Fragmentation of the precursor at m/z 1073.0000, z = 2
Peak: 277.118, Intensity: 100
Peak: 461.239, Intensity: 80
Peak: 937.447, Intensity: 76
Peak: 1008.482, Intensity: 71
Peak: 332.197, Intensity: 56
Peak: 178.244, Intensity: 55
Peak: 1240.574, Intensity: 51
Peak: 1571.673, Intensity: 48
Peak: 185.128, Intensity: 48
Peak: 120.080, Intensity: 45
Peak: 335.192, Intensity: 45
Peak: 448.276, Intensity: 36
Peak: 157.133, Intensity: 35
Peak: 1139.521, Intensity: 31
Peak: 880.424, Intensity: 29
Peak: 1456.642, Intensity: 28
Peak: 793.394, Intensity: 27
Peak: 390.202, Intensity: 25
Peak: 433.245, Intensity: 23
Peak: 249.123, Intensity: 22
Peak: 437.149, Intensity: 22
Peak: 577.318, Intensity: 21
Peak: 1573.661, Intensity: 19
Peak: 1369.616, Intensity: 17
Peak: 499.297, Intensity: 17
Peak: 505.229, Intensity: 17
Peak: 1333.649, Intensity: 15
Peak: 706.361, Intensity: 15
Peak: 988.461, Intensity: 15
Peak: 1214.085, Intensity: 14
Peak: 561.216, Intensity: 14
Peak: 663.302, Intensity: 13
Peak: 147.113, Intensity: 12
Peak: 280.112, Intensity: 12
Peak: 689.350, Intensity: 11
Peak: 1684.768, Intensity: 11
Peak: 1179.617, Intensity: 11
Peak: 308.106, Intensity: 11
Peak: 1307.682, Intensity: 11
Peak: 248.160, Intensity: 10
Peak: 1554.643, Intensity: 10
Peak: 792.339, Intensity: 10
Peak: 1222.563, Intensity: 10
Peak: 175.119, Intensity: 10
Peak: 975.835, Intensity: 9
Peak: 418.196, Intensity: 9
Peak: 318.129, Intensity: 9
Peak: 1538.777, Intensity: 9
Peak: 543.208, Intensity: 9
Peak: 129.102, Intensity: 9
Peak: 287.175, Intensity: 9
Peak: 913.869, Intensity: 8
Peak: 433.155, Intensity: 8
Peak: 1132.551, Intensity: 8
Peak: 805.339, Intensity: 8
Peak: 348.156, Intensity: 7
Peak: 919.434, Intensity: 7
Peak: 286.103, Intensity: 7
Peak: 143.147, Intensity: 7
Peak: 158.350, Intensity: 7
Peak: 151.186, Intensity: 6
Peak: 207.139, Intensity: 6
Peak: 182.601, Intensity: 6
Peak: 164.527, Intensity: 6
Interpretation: AIFEIDSETMAGSSEEISTK, 99%
Elemental formula: C90H145N21O37S; Calculated mass: 2143.9831 Da; Precursor mass error: +1.1 ppm; Bond coverage: 18 of 19; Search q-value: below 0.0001; Precursor neutral mass: 2143.985 Da; Residues the ladder does not order: A1-I2
Fragment assignments:
m/z 120.080: imm. F
m/z 129.102: y1-H2O
m/z 147.113: y1
m/z 157.133: a2
m/z 185.128: b2
m/z 248.160: y2
m/z 249.123: internal FE-CO
m/z 277.118: internal FE
m/z 318.129: internal SET
m/z 332.197: b3
m/z 335.192: y3
m/z 390.202: internal IFE
m/z 433.155: internal DSET
m/z 433.245: a4
m/z 448.276: y4
m/z 461.239: b4
m/z 505.229: internal FEID
m/z 577.318: y5
m/z 689.350: b6
m/z 706.361: y6
m/z 793.394: y7
m/z 880.424: y8
m/z 919.434: y9-H2O
m/z 937.447: y9
m/z 988.461: b9-H2O
m/z 1008.482: y10
m/z 1139.521: y11
m/z 1222.563: y12-H2O
m/z 1240.574: y12
m/z 1369.616: y13
m/z 1456.642: y14
m/z 1554.643: y15-NH3
m/z 1571.673: y15
m/z 1684.768: y16

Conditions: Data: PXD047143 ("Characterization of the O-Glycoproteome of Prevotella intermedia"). Taxon: Prevotella intermedia ATCC 25611 = DSM 20706. The sample: strain: ATCC 25611. Protein cleavage by trypsin. Spectra from Orbitrap Fusion Lumos.